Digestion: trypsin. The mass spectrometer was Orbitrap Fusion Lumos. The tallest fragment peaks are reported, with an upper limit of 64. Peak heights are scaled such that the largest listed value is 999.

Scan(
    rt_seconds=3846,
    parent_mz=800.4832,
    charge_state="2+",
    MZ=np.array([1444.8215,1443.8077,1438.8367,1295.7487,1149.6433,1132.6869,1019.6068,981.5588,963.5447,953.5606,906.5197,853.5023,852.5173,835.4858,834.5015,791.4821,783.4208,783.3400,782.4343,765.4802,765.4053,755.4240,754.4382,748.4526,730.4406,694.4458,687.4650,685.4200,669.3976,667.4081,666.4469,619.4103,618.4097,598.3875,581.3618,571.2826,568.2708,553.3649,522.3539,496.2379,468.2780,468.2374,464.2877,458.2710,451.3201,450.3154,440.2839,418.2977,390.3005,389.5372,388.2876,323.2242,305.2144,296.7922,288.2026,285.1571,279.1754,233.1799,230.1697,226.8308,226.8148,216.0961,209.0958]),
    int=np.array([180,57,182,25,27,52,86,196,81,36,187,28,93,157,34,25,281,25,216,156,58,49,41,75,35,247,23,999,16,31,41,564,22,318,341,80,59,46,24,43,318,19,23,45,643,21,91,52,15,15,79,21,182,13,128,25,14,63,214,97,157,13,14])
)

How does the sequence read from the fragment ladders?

The precursor is at m/z 800.4832, its charge is 2+, and its neutral mass is 1598.952 Da.

y ions: C-terminus first, starting mass water plus a proton (19.018):
y1 451.3201: +432.3023 = K(+304.21)
y2 522.3539: +71.0338 = A
y3 619.4103: +97.0564 = P
y4 748.4526: +129.0423 = E
y5 835.4858: +87.0332 = S
y6 906.5197: +71.0339 = A
y7 1019.6068: +113.0871 = L/I
y8 1132.6869: +113.0801 = L/I
Spacing between the final y ion and MH+: 467.27 = Y with the terminal +304.21

We read the b series from the N-terminus, starting from a proton (1.007):
b1 468.2780: +467.2707 = Y with the terminal +304.21
b2 581.3618: +113.0838 = L/I
b3 694.4458: +113.0840 = L/I
b4 765.4802: +71.0344 = A
b5 852.5173: +87.0371 = S
b6 981.5588: +129.0415 = E
b8 1149.6433: +168.0845 = a gap that may be A + P (this step gives no order)
What remains between the final b ion and the whole peptide (MH+, less water)? 432.31 = K(+304.21)

Match = (tmtpro)-YLIASEPAK(tmtpro), mass (calc.) = 1598.953 Da. Telling L from I takes more than these masses.

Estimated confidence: very strong
Annotation:
451.3201	y1
619.4103	y3
581.3618	b2
468.2780	b1
694.4458	b3
981.5588	b6
906.5197	y6
305.2144	whole tag
835.4858	y5
765.4802	b4
852.5173	b5
440.2839	a1
1019.6068	y7
963.5447	b6-H2O
748.4526	y4
1132.6869	y8
553.3649	a2
666.4469	a3
953.5606	a6
730.4406	y4-H2O
834.5015	b5-H2O
1149.6433	b8
791.4821	prec-H2O(2+)
522.3539	y2